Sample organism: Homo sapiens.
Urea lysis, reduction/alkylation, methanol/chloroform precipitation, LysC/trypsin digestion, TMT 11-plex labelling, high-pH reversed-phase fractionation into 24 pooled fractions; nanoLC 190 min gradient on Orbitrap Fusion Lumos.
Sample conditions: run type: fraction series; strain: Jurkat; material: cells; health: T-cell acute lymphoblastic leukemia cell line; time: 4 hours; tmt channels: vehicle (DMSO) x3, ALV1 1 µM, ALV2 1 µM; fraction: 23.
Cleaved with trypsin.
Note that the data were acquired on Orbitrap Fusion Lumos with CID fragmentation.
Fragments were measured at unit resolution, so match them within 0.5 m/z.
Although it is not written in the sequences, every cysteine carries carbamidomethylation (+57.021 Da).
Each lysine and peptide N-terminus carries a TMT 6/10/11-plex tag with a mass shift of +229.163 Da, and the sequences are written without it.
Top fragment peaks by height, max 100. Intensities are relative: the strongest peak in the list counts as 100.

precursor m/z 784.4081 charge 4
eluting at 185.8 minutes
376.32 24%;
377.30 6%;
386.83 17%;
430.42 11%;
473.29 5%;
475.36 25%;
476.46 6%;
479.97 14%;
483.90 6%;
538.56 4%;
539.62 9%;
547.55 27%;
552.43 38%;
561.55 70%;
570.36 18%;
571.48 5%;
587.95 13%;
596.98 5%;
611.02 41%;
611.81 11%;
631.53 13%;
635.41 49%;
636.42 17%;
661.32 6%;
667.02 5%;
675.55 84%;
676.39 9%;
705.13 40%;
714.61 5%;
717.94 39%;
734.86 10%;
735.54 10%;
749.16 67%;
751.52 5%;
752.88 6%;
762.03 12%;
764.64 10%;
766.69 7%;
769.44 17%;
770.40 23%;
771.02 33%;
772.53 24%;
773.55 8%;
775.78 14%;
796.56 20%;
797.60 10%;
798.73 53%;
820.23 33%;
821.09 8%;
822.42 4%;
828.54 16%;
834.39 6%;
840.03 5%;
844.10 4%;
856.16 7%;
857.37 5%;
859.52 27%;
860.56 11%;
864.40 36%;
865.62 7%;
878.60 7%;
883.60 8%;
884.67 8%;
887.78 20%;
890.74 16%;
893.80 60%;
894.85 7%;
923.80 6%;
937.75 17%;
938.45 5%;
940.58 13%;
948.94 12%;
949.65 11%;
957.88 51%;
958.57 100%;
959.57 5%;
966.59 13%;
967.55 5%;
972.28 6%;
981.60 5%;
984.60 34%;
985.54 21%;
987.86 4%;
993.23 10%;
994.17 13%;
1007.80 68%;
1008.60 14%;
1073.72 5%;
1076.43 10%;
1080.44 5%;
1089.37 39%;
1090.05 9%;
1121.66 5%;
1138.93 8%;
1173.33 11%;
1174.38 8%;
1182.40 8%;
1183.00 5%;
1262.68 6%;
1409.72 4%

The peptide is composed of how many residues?
23 amino acid residues.

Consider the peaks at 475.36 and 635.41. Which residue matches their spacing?
Peak-to-peak difference 160.05; matches cysteine (C) with carbamidomethylation, residue mass 160.03.

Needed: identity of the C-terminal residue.
The residue is lysine (K).

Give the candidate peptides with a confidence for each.
LNLPESTHVEFVMFSTDVSHCVK [very strong, 99%]

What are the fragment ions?
958.57 is y6 | 675.55 is b10++ | 561.55 is b8++ | 1007.80 is y15++ | 749.16 is b11++ | 893.80 is y13++ or y21+++ | 798.73 is b12++ | 957.88 is y14++ | 635.41 is y3 | 611.02 is b9++ | 705.13 is y10++ | 717.94 is y16+++ | 1089.37 is b17++ | 552.43 is b3-H2O | 864.40 is b13++ | 984.60 is b7 | 820.23 is y12++ | 859.52 is y5 | 475.36 is y2 | 772.53 is y4 | 376.32 is y1 | 770.40 is y11++ | 985.54 is b7 13C | 796.56 is b5 | 570.36 is b3 | 386.83 is y4++ | 636.42 is y3 13C | 937.75 is b14++ | 479.97 is y6++ | 631.53 is y9++ | 966.59 is b7-H2O | 587.95 is y8++ | 940.58 is y6-H2O | 1173.33 is b19-H2O++ | 430.42 is y5++ | 860.56 is y5 13C | 1076.43 is y16++ | 797.60 is b5 13C | 1138.93 is b18++ | 773.55 is y4 13C | 884.67 is y13-H2O++ | 883.60 is b6 | 476.46 is y2 13C | 377.30 is y1 13C | 571.48 is b3 13C | 1121.66 is b8 | 1073.72 is y7 | 959.57 is y6 13C

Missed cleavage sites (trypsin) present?
No, none.

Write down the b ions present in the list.
b3, b5, b6, b7, b8, b9, b10, b11, b12, b13, b14, b17 and b18.